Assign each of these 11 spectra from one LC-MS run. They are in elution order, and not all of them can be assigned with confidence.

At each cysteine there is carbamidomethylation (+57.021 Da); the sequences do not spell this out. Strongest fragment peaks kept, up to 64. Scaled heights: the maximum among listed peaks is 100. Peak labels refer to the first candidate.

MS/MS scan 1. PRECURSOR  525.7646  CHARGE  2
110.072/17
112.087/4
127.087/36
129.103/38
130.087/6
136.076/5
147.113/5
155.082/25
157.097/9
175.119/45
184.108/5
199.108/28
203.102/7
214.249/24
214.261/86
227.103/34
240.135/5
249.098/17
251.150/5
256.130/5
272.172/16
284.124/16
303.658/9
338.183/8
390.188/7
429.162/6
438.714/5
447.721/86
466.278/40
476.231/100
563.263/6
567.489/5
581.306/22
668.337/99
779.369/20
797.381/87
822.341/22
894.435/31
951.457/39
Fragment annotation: none
Peptide matches: unassigned

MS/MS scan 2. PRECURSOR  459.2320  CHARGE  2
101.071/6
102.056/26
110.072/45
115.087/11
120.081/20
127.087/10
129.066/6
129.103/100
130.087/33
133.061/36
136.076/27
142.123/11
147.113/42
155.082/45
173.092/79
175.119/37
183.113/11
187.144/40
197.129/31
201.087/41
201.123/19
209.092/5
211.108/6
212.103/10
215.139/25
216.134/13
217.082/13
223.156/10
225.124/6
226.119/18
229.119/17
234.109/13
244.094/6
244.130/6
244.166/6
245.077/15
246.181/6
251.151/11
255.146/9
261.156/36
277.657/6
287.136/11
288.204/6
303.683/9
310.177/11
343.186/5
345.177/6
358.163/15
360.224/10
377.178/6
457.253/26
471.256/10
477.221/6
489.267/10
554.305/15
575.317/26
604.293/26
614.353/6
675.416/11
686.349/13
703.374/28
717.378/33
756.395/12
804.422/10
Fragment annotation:
y(1) +K 147.113
y(2) +N 261.156
y(3) +V 360.224
y(4) +E 489.267
y(5) +D 604.293
y(6) +L 717.378
b(2) +AE 201.087
y(1)-H2O 129.103
y(1)-NH3 130.087
y(2)-NH3 244.130
y(4)-H2O 471.256
a(2) 173.092
int(ELD) 358.163
immonium E 102.056
Peptide matches:
- AELDEVNK	98%
Calculated mass: 916.4502 Da | Error: -0.8 ppm | Cleavages seen: 6 of 7 | Order taken from the database: A1-E2

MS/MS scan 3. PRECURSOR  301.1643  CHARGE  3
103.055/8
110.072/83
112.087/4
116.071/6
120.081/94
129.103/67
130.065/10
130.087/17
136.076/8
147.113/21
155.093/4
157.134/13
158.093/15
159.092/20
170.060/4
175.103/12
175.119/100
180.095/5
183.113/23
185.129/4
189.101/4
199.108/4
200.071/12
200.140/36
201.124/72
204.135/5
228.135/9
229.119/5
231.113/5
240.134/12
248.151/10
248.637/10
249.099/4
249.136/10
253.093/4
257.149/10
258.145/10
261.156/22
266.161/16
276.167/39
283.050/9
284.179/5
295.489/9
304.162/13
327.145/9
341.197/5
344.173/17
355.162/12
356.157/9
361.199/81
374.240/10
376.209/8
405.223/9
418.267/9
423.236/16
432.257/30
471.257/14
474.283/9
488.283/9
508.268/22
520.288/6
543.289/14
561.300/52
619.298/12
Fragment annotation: none
Peptide matches: no confident match

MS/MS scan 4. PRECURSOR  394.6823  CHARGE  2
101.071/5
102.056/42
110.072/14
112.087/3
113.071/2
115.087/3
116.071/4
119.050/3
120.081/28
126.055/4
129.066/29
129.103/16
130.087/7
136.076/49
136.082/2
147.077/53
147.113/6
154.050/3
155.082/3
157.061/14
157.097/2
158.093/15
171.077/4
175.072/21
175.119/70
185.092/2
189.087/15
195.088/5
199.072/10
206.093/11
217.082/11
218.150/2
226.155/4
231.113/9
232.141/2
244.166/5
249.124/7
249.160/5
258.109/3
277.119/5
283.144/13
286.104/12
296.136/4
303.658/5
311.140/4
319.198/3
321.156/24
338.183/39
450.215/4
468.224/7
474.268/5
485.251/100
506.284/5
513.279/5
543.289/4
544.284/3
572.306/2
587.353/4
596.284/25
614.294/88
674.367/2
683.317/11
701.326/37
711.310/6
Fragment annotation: none
Peptide matches: none found

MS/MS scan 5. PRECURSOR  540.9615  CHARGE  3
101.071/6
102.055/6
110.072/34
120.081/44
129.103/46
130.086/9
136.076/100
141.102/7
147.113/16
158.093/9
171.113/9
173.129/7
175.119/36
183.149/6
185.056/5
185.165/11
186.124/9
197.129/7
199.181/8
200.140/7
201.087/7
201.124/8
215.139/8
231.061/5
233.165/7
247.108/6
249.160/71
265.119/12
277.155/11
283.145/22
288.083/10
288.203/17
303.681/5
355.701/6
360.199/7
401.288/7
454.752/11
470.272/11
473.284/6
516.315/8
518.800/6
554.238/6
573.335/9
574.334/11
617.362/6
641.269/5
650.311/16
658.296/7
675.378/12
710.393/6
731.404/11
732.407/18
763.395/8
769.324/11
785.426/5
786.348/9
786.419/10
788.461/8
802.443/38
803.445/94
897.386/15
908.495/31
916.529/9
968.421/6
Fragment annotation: none
Peptide matches: unknown

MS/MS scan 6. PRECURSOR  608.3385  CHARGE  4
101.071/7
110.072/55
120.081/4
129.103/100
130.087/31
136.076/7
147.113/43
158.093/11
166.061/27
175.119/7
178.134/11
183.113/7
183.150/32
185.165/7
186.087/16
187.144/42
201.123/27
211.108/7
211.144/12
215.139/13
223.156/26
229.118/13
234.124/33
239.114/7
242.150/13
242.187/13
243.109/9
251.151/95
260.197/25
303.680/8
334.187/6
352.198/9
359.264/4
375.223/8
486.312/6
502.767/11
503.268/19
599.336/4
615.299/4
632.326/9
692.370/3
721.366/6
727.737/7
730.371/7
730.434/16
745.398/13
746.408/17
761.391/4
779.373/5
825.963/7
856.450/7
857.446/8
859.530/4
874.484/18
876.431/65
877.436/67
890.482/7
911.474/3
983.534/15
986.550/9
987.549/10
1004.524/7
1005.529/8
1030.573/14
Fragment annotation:
y(1) +K 147.113
y(2) +L 260.197
y(3) +V 359.264
y(6) +EEL 730.434
y(8)²⁺ +LK 486.312
y(13)²⁺ 825.963
y(14)²⁺ +E 890.482
y(16)²⁺ +SV 983.534
b(2) +LH 251.151
b(3) +T 352.198
b(12)²⁺ 730.371
y(1)-H2O 129.103
y(1)-NH3 130.087
y(2)-H2O 242.187
b(3)-H2O 334.187
b(12)-H2O²⁺ 721.366
a(2) 223.156
immonium Q 101.071
immonium H 110.072
Peptide matches:
- LHTLSVEHQREELKEELVLK	99%
Calculated mass: 2429.3278 Da | Error: -1.2 ppm | Cleavages seen: 10 of 19 | Order taken from the database: L1-H2, S5-V6, H8-E12, L13-K14, E15-L17

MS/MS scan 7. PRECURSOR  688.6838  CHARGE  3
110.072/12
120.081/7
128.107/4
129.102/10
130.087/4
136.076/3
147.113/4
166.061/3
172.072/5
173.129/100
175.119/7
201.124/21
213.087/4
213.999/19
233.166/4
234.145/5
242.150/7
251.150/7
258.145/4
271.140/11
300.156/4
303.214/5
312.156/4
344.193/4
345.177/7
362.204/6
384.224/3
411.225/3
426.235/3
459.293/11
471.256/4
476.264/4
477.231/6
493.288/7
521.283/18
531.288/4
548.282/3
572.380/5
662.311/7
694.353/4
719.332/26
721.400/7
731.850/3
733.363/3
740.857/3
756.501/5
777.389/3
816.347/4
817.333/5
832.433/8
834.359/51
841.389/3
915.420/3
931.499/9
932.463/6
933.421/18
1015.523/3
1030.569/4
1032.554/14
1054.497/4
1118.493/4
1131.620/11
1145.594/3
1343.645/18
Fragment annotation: none
Peptide matches: unassigned
A peptide near this m/z would explain some peaks: SLGNVIHPDVVVNGGQDQSK, charge 3, m/z 688.35; its peaks: y(1) 147.113, b(2) 201.124, y(2) 234.145, b(3) 258.145, y(3) 362.204, b(5) 471.256, y(4) 477.231, y(6) 662.311, y(7) 719.332, b(7) 721.400, b(10) 1032.554, b(11) 1131.620

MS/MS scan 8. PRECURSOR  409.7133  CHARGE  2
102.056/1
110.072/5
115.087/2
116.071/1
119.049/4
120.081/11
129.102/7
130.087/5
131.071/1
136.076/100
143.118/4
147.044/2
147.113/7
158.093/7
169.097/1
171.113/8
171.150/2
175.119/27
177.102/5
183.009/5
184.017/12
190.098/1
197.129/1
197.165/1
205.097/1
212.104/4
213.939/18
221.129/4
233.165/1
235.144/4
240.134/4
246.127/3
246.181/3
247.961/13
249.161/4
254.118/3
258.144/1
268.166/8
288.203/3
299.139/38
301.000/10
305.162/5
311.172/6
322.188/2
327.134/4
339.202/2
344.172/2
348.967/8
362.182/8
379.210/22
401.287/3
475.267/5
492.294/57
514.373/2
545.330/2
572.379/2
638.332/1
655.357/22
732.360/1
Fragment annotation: none
Peptide matches: no reliable match

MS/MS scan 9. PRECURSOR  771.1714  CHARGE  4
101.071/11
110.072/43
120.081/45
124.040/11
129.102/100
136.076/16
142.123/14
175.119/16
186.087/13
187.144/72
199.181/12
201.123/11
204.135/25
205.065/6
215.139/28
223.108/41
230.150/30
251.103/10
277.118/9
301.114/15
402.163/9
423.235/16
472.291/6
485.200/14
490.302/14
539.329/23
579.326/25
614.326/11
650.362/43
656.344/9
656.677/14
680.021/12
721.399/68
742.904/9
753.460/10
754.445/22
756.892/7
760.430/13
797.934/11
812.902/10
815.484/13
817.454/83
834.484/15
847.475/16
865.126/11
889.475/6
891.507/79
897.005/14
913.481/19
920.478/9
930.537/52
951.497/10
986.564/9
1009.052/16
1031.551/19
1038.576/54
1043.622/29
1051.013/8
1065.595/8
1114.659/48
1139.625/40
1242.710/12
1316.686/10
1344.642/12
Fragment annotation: none
Peptide matches: unassigned

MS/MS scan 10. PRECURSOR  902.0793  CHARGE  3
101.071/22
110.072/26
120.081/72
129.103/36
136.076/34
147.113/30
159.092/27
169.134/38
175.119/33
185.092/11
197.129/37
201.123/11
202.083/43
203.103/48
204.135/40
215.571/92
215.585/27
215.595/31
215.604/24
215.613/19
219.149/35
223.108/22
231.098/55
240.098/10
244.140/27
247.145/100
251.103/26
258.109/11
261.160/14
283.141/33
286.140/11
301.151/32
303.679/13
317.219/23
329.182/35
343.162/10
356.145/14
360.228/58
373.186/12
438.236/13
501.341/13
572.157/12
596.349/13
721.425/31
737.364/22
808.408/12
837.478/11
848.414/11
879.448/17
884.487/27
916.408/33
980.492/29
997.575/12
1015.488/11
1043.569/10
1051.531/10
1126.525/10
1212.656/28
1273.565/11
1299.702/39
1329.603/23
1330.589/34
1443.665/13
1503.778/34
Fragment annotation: none
Peptide matches: unassigned
A peptide near this m/z would explain some peaks: NSVGFSSQLYGYALLGK, charge 2, m/z 902.47; its peaks: y(1) 147.113, b(2) 202.083, y(2) 204.135, b(3) 301.151, y(3) 317.219, y(5) 501.341, y(7) 721.425, y(8) 884.487, y(9) 997.575, y(11) 1212.656, y(12) 1299.702, y(14) 1503.778

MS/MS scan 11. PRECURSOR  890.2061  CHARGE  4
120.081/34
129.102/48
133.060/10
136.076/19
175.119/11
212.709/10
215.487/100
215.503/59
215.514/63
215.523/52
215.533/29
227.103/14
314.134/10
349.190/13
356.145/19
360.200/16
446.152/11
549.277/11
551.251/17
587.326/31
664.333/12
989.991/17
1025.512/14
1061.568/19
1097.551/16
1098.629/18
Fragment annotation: none
Peptide matches: no peptide assigned

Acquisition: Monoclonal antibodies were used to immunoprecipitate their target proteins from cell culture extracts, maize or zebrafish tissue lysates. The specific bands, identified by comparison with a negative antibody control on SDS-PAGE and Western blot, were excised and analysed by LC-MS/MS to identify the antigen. Conditions of this sample: material: SDS-PAGE gel band of immunoprecipitate; treatment: immunoprecipitation with monoclonal antibody; extract: antibody pull-down, in-gel digest. The proteins underwent trypsin digestion. Precursor fragmentation: HCD.